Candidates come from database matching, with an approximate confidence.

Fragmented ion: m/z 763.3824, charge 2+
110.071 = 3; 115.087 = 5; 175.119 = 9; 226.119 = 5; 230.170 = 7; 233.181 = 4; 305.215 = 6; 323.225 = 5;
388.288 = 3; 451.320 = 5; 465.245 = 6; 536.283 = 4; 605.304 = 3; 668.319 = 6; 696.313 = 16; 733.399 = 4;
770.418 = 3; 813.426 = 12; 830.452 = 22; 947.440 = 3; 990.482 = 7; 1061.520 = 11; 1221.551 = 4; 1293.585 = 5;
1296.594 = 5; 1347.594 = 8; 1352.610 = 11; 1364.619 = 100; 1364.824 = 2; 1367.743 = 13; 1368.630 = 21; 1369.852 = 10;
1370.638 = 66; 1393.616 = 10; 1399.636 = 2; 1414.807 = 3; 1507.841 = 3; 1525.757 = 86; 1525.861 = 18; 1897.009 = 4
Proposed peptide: [+304.2071]-C[+57.0215]AC[+57.0215]PPGYAGIR, probability 99%
Modifications: a TMTpro tag on the N-terminus, carbamidomethylation on C1 and carbamidomethylation on C3 | Formula: C59[13C]7H105N17[15N]2O18S2 | Monoisotopic mass: 1524.7502 Da | Precursor error: +0.0 ppm | Cleavages seen: 6 of 10 | Neutral mass: 1524.750 Da
Peak labels: 175.119 (y1+); 305.215 (cleaved tag); 465.245 (b1+); 536.283 (b2+); 668.319 (a3+); 696.313 (b3+); 733.399 (y7+); 813.426 (y8-NH3+); 830.452 (y8+); 947.440 (b6+); 990.482 (y9+); 1061.520 (y10+); 1525.757 (prec+)

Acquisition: Taxonomy: Rattus norvegicus. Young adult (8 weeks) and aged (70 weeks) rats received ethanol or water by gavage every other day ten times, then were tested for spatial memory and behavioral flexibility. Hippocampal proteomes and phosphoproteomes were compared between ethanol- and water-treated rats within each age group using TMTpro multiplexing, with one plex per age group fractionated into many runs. Sample details: material: hippocampus; time: young adult (8 weeks old at start); tmt mix: ethanol gavage and water gavage rats; fraction: 1. The enzyme used for digestion was trypsin. Source instrument: Q Exactive HF.